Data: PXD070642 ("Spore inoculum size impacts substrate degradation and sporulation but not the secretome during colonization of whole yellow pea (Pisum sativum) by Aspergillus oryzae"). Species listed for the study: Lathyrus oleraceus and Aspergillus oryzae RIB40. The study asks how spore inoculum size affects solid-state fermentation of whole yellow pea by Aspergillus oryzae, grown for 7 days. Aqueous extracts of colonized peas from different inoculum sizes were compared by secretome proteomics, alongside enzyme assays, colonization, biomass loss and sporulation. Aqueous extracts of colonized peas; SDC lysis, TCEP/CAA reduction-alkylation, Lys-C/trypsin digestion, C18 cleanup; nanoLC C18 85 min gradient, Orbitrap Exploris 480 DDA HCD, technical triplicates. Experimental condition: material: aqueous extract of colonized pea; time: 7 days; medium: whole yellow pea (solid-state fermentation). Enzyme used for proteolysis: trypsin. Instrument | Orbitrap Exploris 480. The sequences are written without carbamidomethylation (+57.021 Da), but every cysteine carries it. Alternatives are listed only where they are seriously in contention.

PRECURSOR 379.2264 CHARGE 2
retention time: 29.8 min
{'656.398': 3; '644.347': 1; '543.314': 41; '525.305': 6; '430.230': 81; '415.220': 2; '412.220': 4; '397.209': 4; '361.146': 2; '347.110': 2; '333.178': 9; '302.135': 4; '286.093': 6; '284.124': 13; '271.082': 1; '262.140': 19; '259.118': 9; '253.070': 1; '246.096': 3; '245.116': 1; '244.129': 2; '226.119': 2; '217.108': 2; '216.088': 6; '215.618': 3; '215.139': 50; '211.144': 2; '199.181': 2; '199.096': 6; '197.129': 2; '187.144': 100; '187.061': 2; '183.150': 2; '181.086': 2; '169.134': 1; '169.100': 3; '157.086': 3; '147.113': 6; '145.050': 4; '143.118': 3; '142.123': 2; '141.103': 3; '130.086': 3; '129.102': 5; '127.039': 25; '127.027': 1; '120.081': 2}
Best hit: TLIPADK
Conf.: 99%
Alternatives: n/a
Modified residues: none
Mass error: +0.1 ppm
Backbone bonds with an ion: 6 of 6
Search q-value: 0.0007
Neutral mass: 756.438 Da
Fragment matches: y1-H2O at 129.102; y1-NH3 at 130.086; y1 at 147.113; int IP-CO at 183.150; a2 at 187.144; b2-H2O at 197.129; int IP at 211.144; b2 at 215.139; y4++ at 215.618; y2-H2O at 244.129; y2-NH3 at 245.116; y2 at 262.140; int PAD at 284.124; y3 at 333.178; int IPAD at 397.209; y4-H2O at 412.220; y4 at 430.230; y5-H2O at 525.305; y5 at 543.314; y6 at 656.398